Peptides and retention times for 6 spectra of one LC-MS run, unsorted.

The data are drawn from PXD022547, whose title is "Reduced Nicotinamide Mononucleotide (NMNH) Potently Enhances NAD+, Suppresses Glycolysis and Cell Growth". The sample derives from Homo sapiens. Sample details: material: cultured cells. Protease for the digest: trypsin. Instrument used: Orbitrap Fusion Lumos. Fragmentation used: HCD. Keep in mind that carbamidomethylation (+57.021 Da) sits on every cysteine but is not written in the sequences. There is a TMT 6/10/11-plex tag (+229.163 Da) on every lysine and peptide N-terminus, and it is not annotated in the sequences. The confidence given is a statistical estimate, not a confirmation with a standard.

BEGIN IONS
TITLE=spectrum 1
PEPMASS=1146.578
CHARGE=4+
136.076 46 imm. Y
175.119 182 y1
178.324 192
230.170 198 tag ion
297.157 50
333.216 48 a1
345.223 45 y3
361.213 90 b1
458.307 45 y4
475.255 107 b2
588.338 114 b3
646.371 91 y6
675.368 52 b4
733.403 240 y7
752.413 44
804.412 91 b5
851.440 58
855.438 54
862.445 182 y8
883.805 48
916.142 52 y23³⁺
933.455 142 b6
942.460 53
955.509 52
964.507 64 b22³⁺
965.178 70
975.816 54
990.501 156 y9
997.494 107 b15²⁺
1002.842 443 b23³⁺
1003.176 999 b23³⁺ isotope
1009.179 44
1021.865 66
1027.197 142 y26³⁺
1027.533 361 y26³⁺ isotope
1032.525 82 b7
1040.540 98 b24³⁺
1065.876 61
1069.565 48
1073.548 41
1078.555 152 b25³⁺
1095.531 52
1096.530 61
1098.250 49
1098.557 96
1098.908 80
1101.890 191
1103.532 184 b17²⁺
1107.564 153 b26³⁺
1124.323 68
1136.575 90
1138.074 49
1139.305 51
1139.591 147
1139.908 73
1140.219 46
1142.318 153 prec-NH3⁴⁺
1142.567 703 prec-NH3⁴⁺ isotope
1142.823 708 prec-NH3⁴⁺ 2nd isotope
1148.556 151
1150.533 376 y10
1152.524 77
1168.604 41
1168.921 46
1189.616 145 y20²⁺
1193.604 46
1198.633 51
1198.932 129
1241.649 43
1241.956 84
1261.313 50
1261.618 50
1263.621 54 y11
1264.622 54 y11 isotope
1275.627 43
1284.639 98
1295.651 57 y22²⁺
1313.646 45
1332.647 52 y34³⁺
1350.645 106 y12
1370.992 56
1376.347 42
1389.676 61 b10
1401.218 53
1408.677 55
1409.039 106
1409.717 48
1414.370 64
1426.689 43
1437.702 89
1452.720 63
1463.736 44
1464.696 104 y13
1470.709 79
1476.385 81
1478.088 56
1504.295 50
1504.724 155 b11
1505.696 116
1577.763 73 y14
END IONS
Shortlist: {"MNLSEEVDLEDYVARPDKISGADINSICQESGMLAVR": "99%"}
Eluted at 93.1 min

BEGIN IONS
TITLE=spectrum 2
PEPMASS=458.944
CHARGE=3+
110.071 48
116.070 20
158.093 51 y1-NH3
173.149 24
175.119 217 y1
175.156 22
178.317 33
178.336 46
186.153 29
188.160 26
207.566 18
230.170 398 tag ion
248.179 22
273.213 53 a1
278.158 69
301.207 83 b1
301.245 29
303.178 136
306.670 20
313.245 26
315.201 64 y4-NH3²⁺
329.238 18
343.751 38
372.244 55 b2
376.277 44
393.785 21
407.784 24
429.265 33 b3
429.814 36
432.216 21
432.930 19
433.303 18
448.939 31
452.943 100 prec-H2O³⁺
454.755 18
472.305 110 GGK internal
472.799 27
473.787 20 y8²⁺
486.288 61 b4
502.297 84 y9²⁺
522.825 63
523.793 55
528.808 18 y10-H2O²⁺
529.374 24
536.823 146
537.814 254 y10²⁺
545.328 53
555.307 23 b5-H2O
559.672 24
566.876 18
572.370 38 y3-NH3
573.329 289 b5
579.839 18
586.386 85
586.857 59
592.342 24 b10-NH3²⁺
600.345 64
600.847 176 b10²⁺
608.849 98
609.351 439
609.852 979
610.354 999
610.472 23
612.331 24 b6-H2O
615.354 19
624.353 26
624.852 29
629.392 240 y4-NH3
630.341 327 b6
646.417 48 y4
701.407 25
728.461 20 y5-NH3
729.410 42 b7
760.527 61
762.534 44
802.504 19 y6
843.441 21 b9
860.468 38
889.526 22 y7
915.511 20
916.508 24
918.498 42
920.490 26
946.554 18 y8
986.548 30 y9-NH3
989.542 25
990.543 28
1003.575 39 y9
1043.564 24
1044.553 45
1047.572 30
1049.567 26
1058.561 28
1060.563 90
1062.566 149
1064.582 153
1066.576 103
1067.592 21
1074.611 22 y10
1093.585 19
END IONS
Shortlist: {"AAGGSGVGGKR": "99%"}
Eluted at 19.3 min

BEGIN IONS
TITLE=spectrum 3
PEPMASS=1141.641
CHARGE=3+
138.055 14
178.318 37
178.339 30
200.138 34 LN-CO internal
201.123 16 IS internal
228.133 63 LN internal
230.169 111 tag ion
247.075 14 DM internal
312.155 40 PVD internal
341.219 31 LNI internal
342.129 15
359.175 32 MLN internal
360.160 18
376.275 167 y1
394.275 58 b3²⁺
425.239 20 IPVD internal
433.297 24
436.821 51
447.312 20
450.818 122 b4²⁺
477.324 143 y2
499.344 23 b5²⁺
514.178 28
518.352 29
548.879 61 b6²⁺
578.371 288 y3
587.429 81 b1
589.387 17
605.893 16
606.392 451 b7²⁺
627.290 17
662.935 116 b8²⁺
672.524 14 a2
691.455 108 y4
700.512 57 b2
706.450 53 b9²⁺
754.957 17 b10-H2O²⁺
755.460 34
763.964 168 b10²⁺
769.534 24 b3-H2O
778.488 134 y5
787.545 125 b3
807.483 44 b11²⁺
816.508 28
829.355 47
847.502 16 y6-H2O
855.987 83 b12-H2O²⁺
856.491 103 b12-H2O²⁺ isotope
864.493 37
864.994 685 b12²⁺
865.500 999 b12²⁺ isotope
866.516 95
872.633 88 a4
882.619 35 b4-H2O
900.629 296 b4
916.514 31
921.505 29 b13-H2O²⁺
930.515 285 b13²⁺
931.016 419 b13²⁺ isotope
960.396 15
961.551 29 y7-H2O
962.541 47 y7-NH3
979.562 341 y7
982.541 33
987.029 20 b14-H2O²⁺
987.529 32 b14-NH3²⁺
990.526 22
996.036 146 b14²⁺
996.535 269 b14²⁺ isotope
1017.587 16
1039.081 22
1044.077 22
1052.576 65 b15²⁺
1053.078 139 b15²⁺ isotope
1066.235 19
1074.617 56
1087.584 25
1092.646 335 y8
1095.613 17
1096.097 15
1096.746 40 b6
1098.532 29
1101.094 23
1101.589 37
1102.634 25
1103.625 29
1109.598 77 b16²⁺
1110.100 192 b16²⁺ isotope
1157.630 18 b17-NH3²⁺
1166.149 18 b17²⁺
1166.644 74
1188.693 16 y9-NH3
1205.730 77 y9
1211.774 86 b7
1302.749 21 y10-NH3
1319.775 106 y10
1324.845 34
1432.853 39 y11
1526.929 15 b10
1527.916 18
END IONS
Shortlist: {"KISIPVDISDSDMMLNIINSSITTK": "99%"}
Eluted at 104.3 min

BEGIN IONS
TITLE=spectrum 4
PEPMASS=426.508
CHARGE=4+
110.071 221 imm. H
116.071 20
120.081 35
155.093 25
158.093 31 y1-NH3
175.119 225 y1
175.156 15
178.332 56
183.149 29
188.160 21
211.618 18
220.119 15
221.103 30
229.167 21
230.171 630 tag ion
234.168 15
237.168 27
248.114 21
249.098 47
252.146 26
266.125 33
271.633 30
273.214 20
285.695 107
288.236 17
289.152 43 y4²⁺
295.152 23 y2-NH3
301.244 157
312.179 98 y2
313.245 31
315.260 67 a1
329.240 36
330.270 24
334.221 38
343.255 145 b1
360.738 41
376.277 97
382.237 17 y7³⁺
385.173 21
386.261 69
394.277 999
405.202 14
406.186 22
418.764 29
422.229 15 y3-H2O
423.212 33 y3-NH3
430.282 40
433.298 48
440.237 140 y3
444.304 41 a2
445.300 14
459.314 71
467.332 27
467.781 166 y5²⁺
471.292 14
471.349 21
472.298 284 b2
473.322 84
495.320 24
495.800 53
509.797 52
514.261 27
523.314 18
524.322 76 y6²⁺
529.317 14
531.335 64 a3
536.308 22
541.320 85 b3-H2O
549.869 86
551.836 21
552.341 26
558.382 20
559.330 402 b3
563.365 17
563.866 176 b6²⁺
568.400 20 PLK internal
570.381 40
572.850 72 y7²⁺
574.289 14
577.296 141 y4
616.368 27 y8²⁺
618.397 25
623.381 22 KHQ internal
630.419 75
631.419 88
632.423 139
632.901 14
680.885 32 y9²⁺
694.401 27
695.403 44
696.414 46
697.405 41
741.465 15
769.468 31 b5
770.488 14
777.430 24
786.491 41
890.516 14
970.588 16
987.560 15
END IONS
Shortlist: {"IESPLKHQHR": "99%"}
Eluted at 24.7 min

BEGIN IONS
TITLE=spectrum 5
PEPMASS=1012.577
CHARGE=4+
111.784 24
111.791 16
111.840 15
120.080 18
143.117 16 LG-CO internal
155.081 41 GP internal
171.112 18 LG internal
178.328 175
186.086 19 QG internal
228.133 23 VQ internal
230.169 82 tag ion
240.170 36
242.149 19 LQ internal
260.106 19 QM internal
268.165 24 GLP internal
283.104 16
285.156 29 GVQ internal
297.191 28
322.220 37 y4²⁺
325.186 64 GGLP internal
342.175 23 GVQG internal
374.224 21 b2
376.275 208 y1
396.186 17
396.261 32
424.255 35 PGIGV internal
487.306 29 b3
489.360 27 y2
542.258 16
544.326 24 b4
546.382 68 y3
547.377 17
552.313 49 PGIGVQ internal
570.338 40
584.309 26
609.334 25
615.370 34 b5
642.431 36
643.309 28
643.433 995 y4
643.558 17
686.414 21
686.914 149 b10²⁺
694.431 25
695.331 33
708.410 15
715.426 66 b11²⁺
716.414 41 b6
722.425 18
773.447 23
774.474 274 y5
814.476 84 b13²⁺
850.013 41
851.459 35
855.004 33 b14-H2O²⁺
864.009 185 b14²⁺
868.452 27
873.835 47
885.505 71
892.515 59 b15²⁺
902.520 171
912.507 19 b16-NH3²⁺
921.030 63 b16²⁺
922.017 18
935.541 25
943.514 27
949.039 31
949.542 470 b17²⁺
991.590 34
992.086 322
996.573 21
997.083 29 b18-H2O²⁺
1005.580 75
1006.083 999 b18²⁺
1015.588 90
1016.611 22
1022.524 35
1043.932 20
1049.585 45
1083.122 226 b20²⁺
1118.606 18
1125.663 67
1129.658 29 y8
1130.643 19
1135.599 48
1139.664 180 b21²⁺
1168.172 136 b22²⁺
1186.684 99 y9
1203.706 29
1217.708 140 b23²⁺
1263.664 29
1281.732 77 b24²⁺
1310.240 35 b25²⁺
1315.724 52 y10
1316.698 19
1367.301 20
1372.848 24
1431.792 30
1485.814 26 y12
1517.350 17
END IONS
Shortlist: {"GSLGATGEIKGPTVGGGLPGIGVQGLEGNLQMPGIK": "99%"}
Eluted at 91.7 min

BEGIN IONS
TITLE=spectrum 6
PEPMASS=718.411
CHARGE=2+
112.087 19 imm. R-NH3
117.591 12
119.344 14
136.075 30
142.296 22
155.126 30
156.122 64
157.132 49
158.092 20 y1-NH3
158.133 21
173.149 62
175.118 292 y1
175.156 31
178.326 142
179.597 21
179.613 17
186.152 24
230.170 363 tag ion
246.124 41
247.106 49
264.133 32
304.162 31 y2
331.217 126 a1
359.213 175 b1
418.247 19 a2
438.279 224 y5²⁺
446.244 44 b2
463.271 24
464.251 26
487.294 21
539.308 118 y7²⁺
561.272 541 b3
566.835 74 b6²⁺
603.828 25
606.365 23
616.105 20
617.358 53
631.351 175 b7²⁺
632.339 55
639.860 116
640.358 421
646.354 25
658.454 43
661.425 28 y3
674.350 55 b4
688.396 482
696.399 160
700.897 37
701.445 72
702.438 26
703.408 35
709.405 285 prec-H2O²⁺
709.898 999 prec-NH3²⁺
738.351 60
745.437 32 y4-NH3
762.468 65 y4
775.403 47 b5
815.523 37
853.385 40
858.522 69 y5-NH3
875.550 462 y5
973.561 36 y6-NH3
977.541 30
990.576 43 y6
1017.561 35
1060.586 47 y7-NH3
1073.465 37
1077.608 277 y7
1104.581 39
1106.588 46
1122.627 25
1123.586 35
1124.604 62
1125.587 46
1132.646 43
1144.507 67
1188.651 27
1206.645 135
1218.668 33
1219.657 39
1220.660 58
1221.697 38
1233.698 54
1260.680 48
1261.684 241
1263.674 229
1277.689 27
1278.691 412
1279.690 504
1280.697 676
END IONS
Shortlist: {"ESDITKER": "99%"}
Eluted at 24.4 min